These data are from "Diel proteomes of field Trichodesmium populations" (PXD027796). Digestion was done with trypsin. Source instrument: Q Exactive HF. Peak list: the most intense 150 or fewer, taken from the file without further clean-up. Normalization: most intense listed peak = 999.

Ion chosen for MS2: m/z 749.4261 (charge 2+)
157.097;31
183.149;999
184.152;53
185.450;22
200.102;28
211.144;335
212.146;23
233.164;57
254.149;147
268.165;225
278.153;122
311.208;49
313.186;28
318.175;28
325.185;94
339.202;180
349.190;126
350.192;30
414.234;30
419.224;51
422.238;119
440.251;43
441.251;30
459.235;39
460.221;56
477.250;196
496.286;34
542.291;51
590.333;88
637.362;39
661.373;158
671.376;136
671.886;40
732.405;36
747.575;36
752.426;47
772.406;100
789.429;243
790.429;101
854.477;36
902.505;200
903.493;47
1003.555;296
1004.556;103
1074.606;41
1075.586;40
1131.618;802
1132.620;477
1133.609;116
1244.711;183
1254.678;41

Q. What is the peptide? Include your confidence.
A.
1) GVPIAATVQAIQAMK | 0.99

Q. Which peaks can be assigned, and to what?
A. 183.149 [internal-PI-CO] | 1131.618 [y(11)] | 1132.620 [y(11) M+1] | 211.144 [internal-PI] | 789.429 [y(7)] | 477.250 [y(4)] | 1244.711 [y(12)] | 661.373 [y(6)] | 254.149 [b(3)] | 671.376 [y(13)++] | 349.190 [y(3)] | 278.153 [y(2)] | 790.429 [y(7) M+1] | 772.406 [y(7)-NH3] | 590.333 [y(5)] | 460.221 [y(4)-NH3] | 184.152 [internal-PI-CO M+1] | 459.235 [y(4)-H2O] | 157.097 [b(2)] | 350.192 [y(3) M+1] | 200.102 [internal-QA] | 313.186 [internal-QAI] | 212.146 [internal-PI M+1]

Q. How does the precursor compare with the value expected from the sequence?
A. Referenced to the computed m/z of 749.4265, the error is -0.6 ppm.

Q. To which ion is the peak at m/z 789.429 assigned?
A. Ion: y(7). m/z: 789.429. Corresponds to the last 7 residues (QAIQAMK), charge 1+.

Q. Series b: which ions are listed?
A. b2 and b3.

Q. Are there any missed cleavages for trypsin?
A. No missed sites.